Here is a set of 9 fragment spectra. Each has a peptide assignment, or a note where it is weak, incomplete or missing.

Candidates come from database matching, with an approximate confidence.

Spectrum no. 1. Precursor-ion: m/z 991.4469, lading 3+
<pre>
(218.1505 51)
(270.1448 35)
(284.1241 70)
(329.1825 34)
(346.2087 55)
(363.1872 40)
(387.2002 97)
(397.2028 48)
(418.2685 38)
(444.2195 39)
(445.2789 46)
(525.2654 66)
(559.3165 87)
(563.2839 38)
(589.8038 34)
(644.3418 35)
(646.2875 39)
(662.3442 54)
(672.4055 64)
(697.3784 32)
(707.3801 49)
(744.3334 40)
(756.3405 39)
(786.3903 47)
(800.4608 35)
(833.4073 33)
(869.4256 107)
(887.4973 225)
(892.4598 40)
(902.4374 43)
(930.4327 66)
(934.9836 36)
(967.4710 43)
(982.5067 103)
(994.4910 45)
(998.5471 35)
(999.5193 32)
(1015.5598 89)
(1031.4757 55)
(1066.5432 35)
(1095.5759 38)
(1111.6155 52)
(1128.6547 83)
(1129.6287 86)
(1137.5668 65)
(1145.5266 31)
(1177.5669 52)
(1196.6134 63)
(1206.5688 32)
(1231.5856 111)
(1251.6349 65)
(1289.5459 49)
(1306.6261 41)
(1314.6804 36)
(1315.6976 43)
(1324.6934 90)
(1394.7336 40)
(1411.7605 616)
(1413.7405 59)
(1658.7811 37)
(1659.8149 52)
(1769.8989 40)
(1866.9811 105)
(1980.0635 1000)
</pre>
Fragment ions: no ion series assigned
Match: unassigned

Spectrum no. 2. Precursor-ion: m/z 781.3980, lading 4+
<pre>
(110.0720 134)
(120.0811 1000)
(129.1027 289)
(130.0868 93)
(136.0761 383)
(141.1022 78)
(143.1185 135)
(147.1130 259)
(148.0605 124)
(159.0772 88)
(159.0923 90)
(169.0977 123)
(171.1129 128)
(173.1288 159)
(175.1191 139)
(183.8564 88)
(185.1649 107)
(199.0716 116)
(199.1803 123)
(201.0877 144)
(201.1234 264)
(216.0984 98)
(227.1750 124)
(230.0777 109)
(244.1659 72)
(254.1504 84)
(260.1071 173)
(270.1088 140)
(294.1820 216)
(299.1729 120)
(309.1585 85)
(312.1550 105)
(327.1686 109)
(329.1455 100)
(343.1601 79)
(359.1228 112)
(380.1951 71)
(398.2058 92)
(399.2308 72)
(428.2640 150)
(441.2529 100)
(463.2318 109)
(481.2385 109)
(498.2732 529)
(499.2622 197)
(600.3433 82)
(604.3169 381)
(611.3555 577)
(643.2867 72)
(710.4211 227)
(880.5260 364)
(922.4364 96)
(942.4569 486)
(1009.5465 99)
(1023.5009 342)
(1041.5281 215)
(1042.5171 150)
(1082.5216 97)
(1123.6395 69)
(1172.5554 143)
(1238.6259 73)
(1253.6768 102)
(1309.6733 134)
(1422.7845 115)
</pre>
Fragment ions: 147.1130 y1 +K | 294.1820 y2 +F | 441.2529 y3 +F | 498.2732 y4 +G | 611.3555 y5 +I | 710.4211 y6 +V | 880.5260 y8 +VA | 1238.6259 y11 +DNE | 1309.6733 y12 +A | 1422.7845 y13 +I | 159.0772 b2 +TG | 327.1686 b4 +PA | 398.2058 b5 +A | 942.4569 b10 | 1041.5281 b11 +V | 1172.5554 b12 +M | 129.1027 y1-H2O | 130.0868 y1-NH3 | 309.1585 b4-H2O | 380.1951 b5-H2O | 481.2385 b6-H2O | 1023.5009 b11-H2O | 299.1729 a4 | 141.1022 int. PA-CO | 143.1185 int. VA-CO | 169.0977 int. PA | 171.1129 int. VA | 173.1288 int. SI-CO | 199.1803 int. II-CO | 201.0877 int. AE | 201.1234 int. SI | 227.1750 int. II | 230.0777 int. ND | 260.1071 int. MQ | 329.1455 int. NDV | 343.1601 int. LND | 359.1228 int. DNE | 120.0811 imm(F)
Match: TGPAATTLNDVMQAESIIADNEVAVIGFFK (0.99)
Modifications: none | Precursor mass error: -0.4 ppm | Explained intensity: 70% | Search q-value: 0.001 | Protein match: Protein disulfide-isomerase (p4hb, A0A0R4IPV5) | Residues whose order the peaks leave open: T1-G2, P3-A4, T6-D10, Q13-I17, D20-E22, V23-A24

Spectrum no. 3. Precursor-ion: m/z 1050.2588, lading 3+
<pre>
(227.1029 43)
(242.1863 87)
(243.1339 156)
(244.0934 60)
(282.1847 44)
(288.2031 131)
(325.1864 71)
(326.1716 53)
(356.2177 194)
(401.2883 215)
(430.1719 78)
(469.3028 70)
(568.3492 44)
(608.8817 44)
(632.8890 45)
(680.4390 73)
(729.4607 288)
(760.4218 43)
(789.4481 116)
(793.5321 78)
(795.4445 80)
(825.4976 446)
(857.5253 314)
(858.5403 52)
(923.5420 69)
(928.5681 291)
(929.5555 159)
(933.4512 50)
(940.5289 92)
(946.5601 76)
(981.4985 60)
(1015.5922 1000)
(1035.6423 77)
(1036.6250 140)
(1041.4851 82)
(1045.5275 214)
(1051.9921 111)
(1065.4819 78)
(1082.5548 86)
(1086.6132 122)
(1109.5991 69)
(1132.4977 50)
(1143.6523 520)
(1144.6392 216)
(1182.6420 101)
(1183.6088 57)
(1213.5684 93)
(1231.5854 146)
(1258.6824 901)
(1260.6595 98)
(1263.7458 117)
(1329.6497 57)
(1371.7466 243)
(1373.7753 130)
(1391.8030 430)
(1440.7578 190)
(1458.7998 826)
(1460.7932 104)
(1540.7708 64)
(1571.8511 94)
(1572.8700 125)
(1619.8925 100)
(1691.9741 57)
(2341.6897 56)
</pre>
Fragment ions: 288.2031 y2 +LR | 401.2883 y3 +L | 729.4607 y6 +SQI | 857.5253 y7 +Q | 928.5681 y8 +A | 1015.5922 y9 +S | 1086.6132 y10 +A | 1143.6523 y11 +G | 1258.6824 y12 +D | 1371.7466 y13 +L | 1458.7998 y14 +S | 1571.8511 y15 +L | 243.1339 b2 +EL | 356.2177 b3 +L | 469.3028 b4 +L | 1035.6423 b9 | 1263.7458 b11 +LD | 1391.8030 b12 +Q | 789.4481 b13^2+ +W | 1440.7578 y14-H2O | 242.1863 int. LK | 244.0934 int. DQ | 326.1716 int. PDL | 430.1719 int. DQW
Match: ELLLKPDLLLDQWLSLDGASAQSQILLR (0.99)
Modifications: none | Precursor mass error: +0.1 ppm | Explained intensity: 63% | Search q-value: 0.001 | Protein match: Extended synaptotagmin-1 isoform X1 (esyt1b, A0A8N7T8M6) | Residues whose order the peaks leave open: E1-L2, K5-L9, L10-D11, S23-I25, L27-R28

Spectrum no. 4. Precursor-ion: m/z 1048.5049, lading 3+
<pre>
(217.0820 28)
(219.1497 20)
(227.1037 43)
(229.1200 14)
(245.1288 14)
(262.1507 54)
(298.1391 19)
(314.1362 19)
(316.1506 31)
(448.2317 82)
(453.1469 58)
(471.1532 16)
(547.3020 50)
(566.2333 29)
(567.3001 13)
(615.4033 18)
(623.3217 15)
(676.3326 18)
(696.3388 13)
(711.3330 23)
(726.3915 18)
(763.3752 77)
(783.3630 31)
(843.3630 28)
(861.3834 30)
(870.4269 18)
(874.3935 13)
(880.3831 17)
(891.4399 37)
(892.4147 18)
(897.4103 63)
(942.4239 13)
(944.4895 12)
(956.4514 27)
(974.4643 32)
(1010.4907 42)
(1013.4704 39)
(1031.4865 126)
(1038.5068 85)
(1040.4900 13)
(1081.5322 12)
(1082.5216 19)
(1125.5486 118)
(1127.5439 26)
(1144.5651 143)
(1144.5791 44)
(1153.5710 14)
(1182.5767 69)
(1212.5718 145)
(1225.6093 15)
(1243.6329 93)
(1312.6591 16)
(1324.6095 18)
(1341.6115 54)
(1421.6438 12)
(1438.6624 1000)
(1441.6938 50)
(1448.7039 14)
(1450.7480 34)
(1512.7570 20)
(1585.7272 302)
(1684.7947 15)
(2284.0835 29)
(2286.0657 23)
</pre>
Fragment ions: 262.1507 y2 +SR | 448.2317 y3 +W | 547.3020 y4 +V | 676.3326 y5 +E | 763.3752 y6 +S | 891.4399 y7 +Q | 1038.5068 y8 +F | 1125.5486 y9 +S | 1212.5718 y10 +S | 1341.6115 y11 +E | 1438.6624 y12 +P | 1585.7272 y13 +F | 1684.7947 y14 +V | 861.3834 b8 | 974.4643 b9 +L | 1031.4865 b10 +G | 1144.5651 b11 +L | 1243.6329 b12 +V | 245.1288 y2-NH3 | 874.3935 y7-NH3 | 1421.6438 y12-NH3 | 711.3330 y12-NH3^2+ | 942.4239 y16-NH3^2+ | 843.3630 b8-H2O | 956.4514 b9-H2O | 1013.4704 b10-H2O | 1127.5439 b11-NH3 | 1225.6093 b12-H2O | 1312.6591 b13-H2O | 1441.6938 b14-H2O | 217.0820 int. SE | 227.1037 int. PE | 229.1200 int. EV | 298.1391 int. VSE-H2O | 314.1362 int. PES | 316.1506 int. VSE
Match: LSATQAC[+57.0215]ELGLVSEVFPESSFQSEVWSR (0.99)
Modifications: carbamidomethylation on C7 | Precursor mass error: +0.4 ppm | Explained intensity: 80% | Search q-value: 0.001 | Protein match: Enoyl-CoA delta isomerase 2 (eci2, A0A8M1N0S4) | Residues whose order the peaks leave open: L1-E8, S13-E14, S27-R28

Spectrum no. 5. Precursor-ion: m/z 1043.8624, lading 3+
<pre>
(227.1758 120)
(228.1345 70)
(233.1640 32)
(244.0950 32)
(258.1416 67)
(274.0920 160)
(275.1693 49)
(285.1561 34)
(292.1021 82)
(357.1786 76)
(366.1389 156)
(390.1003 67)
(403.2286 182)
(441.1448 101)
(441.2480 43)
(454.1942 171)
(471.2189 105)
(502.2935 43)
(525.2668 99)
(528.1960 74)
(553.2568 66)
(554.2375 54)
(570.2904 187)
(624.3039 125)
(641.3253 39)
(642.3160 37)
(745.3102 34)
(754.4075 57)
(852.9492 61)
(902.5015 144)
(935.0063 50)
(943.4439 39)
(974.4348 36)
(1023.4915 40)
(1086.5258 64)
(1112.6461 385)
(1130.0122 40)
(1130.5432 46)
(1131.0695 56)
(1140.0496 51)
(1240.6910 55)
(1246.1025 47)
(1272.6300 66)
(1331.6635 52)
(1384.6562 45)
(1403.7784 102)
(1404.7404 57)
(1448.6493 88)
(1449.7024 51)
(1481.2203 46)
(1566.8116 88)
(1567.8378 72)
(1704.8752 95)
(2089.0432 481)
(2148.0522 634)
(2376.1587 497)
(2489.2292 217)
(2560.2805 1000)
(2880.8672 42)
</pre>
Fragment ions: 275.1693 y3 +GAK | 403.2286 y5 +GA | 502.2935 y6 +V | 902.5015 y9 +WTL | 1112.6461 y11 +PI | 1240.6910 y12 +Q | 1403.7784 y13 +Y | 1566.8116 y14 +Y | 2148.0522 y19 | 2376.1587 y21 +VE | 2489.2292 y22 +I | 2560.2805 y23 +A | 228.1345 b3 +VGA | 357.1786 b4 +E | 471.2189 b5 +N | 570.2904 b6 +V | 641.3253 b7 +A | 754.4075 b8 +I | 258.1416 y3-NH3 | 1130.5432 y20-NH3^2+ | 454.1942 b5-NH3 | 553.2568 b6-NH3 | 624.3039 b7-NH3 | 285.1561 int. NVA
Match: VGAENVAIVEPSEMHYYQPIWTLVGAGAK (0.99)
Modifications: none | Precursor mass error: +0.4 ppm | Explained intensity: 62% | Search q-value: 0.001 | Protein match: Sulfide:quinone oxidoreductase, mitochondrial (sqor, F1QYT2) | Residues whose order the peaks leave open: V1-A3, V9-E10, P11-H15, P19-I20, W21-L23, G25-A26, G27-K29

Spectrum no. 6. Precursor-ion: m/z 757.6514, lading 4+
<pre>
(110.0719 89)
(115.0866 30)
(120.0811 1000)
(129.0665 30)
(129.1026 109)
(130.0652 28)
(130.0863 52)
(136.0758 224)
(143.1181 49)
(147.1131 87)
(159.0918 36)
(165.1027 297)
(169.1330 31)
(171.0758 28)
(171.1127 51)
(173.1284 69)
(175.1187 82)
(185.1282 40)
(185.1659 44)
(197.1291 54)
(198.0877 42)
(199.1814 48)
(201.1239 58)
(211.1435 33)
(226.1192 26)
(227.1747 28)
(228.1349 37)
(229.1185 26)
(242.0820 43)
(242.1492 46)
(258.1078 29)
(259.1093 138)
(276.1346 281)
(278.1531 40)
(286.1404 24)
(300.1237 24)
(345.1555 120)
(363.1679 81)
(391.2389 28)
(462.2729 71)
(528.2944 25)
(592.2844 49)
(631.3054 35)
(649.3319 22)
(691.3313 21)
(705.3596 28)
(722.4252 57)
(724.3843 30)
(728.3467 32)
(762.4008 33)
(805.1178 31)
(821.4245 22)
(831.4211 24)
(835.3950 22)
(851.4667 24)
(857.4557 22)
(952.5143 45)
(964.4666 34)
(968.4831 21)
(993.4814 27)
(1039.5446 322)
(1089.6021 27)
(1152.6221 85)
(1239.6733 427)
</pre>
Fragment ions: no ion series assigned
Match: no peptide assigned

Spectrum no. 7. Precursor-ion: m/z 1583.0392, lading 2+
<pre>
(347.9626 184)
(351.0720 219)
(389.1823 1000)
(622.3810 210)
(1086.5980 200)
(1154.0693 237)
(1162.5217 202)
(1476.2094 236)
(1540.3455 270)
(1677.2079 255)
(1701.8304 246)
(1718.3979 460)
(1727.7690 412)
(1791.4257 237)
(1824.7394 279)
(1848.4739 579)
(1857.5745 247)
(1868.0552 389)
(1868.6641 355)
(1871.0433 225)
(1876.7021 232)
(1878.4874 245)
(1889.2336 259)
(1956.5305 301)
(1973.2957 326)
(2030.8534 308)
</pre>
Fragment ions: no ion series assigned
Match: unknown

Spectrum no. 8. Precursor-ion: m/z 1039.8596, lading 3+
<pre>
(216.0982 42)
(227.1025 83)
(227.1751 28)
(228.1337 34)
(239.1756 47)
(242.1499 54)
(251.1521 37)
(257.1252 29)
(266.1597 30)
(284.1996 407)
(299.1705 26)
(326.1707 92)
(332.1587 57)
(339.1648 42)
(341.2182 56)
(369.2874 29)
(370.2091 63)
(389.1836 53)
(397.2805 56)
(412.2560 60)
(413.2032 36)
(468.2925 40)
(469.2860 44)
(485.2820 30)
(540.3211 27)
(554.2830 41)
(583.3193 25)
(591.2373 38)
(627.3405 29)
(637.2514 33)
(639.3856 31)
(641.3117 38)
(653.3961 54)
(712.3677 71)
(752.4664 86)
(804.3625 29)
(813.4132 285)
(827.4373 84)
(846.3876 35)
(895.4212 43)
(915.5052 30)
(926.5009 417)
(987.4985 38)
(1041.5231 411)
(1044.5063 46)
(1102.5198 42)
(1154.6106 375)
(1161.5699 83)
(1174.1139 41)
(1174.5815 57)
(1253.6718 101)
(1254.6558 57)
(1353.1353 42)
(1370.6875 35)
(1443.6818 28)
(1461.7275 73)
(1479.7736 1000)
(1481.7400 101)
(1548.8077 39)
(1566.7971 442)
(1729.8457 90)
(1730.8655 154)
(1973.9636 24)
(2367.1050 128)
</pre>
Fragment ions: no ion series assigned
Match: none found

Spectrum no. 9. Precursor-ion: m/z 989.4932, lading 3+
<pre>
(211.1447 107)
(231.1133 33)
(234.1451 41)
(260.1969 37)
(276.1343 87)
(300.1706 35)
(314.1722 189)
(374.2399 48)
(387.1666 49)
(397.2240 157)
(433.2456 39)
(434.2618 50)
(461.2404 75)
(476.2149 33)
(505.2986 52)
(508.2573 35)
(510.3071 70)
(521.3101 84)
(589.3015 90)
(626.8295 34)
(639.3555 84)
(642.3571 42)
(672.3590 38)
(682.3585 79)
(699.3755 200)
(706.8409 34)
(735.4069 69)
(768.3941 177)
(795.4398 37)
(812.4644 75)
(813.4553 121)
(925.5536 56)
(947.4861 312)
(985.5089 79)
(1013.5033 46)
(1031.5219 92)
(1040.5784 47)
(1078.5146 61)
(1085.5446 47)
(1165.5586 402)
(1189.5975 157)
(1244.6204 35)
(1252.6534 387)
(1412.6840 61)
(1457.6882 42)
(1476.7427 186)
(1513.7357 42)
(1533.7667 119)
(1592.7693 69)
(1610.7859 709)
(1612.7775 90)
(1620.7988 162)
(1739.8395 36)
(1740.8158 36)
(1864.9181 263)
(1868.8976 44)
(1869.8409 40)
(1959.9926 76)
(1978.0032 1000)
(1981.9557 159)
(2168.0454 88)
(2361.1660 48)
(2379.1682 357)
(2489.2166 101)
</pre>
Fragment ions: 234.1451 y2 +SK | 434.2618 y4 +SI | 505.2986 y5 +A | 642.3571 y6 +H | 699.3755 y7 +G | 812.4644 y8 +L | 925.5536 y9 +I | 1040.5784 y10 +D | 1252.6534 y12 +PD | 626.8295 y12^2+ | 1412.6840 y13 +C[+57.0215] | 706.8409 y13^2+ | 1513.7357 y14 +T | 1610.7859 y15 +P | 1739.8395 y16 +E | 1981.9557 y18 +IE | 2168.0454 y19 +W | 1189.5975 y21^2+ +PL | 314.1722 b3 +LAE | 461.2404 b4 +F | 589.3015 b5 +Q | 985.5089 b8 +PLW | 682.3585 y7-NH3 | 795.4398 y8-NH3 | 1592.7693 y15-H2O | 2361.1660 y21-NH3 | 2489.2166 y22-NH3 | 1244.6204 y22-H2O^2+ | 433.2456 a4 | 211.1447 int. PL | 276.1343 int. FQ | 300.1706 int. LW | 397.2240 int. PLW | 476.2149 int. AEFQ | 510.3071 int. PLWI | 639.3555 int. PLWIE | 768.3941 int. PLWIEE
Match: LAEFQPLWIEEPTC[+57.0215]PDDILGHASISK (0.99)
Modifications: carbamidomethylation on C14 | Precursor mass error: +1.6 ppm | Explained intensity: 50% | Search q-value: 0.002 | Protein match: Mitochondrial enolase superfamily member 1 (enosf1, F1Q510) | Residues whose order the peaks leave open: L1-E3, P6-L7, I9-E10, P15-D16, S23-I24, S25-K26

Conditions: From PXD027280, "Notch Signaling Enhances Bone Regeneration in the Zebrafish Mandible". The sample was taken from Danio rerio. Proteins were cut into peptides with trypsin. Measurements were performed with Q Exactive HF as the instrument. Fragment peaks have been charge-reduced to 1+ wherever their charge could be determined.